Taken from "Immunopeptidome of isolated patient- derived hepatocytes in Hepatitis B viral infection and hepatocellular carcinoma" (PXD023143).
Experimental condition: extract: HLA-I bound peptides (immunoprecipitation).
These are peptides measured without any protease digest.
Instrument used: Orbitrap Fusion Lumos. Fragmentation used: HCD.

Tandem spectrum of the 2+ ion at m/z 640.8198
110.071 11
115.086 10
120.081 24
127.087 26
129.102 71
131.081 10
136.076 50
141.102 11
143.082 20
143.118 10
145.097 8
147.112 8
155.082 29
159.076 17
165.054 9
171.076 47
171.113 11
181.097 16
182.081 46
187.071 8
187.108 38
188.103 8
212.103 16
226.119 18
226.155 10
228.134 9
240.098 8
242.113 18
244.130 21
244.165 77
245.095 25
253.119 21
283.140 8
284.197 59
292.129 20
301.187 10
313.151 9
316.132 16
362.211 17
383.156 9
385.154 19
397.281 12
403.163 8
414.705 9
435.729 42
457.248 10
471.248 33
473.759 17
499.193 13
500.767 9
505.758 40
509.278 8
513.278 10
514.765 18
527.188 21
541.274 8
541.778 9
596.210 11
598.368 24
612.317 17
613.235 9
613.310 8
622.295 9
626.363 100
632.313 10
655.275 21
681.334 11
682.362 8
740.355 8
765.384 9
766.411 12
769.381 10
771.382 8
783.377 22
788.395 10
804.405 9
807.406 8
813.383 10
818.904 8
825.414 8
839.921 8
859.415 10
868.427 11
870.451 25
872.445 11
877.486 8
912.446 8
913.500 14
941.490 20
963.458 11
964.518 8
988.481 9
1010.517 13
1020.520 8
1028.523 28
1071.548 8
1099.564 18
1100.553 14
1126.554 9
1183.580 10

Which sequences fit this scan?
VQRELPM(ox)ASAY
How sure: high

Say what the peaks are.
182.081 (y1) | 253.119 (y2) | 655.275 (y6) | 228.134 (b2) | 513.278 (b4) | 626.363 (b5) | 362.211 (b6++) | 870.451 (b7) | 435.729 (b7++) | 941.490 (b8) | 471.248 (b8++) | 1028.523 (b9) | 514.765 (b9++) | 1099.564 (b10) | 877.486 (b8-CH4SO) | 964.518 (b9-CH4SO) | 1010.517 (b9-H2O) | 505.758 (b9-H2O++) | 541.274 (b10-H2O++) | 598.368 (a5) | 913.500 (a8) | 632.313 (precursor-NH3++) | 316.132 (int(PM(ox)A)) | 403.163 (int(PM(ox)AS)) | 136.076 (imm. Y) | 541.778 (b10-H2O++ iso1)

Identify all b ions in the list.
b2, b4, b5, b6, b7, b8, b9 and b10.

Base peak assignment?
Ion b5 is the peak at m/z 626.363: the first 5 residues (VQREL), charge 1+.

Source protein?
Baculoviral IAP repeat-containing protein 1 (NAIP, Q13075), residues 259 to 269.